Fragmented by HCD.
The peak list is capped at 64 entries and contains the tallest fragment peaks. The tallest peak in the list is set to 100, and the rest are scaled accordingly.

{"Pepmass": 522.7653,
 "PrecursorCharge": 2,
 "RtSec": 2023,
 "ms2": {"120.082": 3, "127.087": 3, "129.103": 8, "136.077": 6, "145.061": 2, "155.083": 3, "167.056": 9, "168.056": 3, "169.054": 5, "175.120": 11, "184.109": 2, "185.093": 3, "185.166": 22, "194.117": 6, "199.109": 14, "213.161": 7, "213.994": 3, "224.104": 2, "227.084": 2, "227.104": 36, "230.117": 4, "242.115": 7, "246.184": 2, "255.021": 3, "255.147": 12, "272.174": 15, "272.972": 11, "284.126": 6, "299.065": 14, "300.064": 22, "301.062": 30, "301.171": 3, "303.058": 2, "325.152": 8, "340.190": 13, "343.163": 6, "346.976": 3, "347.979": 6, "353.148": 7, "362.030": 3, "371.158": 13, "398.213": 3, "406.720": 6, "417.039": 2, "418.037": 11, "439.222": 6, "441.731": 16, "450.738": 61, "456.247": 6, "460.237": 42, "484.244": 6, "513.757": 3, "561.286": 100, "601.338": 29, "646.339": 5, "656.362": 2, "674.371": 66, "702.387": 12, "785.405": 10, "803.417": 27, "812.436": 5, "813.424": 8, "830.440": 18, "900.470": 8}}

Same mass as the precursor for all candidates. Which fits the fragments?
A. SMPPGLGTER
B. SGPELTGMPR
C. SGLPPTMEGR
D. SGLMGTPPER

Answer: B

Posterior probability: 99%
Ion assignments:
127.087 internal GP-CO
145.061 b2
155.083 internal GP
175.120 y1
199.109 internal PE-CO
224.104 b3-H2O
227.104 internal PE
242.115 b3
255.147 y2-NH3
272.174 y2
284.126 internal GPE
340.190 internal PEL
343.163 a4
353.148 b4-H2O
371.158 b4
441.731 y8-H2O 2+
450.738 y8 2+
456.247 a5
460.237 y4
484.244 b5
513.757 precursor-H2O 2+
561.286 y5
656.362 y6-H2O
674.371 y6
785.405 y7-H2O
803.417 y7
900.470 y8